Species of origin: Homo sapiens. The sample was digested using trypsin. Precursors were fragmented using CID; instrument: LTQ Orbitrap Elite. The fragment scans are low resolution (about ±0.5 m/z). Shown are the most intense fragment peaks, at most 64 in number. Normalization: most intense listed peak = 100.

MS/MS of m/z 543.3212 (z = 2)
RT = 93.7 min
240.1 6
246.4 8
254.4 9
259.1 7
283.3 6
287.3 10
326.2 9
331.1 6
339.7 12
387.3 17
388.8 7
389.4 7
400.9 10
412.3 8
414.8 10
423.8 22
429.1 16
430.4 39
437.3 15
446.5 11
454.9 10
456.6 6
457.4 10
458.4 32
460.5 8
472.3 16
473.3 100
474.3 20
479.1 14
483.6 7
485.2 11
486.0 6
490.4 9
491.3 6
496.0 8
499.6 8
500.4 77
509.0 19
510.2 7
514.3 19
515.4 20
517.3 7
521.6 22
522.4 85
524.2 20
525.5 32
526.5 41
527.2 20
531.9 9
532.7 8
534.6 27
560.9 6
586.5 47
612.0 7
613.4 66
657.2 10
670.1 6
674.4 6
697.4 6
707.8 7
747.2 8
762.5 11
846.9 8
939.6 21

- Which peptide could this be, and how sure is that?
  (+42.01)-MGRLLRAAR
ID confidence: 85%
Other possibilities: something unlisted (15%)

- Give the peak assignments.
  y2	246.4
b3	387.3
y4	473.3
y4 13C	474.3
b4	500.4
parent-H2O^2+	534.6
y5	586.5
b5	613.4

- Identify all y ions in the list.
  y2, y4 and y5.

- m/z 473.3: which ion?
  m/z 473.3 corresponds to y4, i.e. the last 4 residues (RAAR), charge 1+.

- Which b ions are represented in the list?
  b3, b4 and b5.